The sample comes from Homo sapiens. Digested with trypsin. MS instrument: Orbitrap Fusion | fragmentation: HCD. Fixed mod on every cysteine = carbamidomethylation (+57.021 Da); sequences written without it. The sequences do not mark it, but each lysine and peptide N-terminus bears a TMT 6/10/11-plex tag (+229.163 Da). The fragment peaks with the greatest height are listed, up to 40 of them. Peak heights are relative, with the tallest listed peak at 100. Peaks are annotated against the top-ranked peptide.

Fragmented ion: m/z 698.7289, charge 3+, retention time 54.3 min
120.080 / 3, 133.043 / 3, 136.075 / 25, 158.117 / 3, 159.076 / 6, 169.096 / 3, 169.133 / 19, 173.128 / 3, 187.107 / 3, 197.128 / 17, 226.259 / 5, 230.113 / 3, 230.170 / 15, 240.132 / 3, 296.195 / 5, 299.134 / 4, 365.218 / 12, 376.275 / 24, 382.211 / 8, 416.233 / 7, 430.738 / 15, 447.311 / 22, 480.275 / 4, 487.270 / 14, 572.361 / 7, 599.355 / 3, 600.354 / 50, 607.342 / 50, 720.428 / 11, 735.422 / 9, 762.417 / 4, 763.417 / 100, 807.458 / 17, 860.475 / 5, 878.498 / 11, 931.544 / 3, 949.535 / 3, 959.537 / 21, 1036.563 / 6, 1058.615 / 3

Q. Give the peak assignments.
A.
376.28	y1 +K
447.31	y2 +A
607.34	y3 +C
720.43	y4 +I
807.46	y5 +S
878.50	y6 +A
949.54	y7 +A
1036.56	y8 +S
416.23	b2 +AD
487.27	b3 +A
600.35	b4 +L
763.42	b5 +Y
860.48	b6 +P
959.54	b7 +V
1058.62	b8 +V
572.36	a4
735.42	a5
931.54	a7
159.08	int SA
169.10	int VS-H2O
169.13	int PV-CO
187.11	int VS
197.13	int PV
230.11	int SAA
296.20	int PVV
133.04	C(cam) immonium
136.08	Y immonium
230.17	cleaved tag

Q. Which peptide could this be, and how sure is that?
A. ADALYPVVSAASICAK [99%]

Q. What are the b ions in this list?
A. b2, b3, b4, b5, b6, b7 and b8.

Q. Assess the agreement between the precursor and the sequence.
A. Since the calculated m/z is 698.7272, the error works out to +2.5 ppm.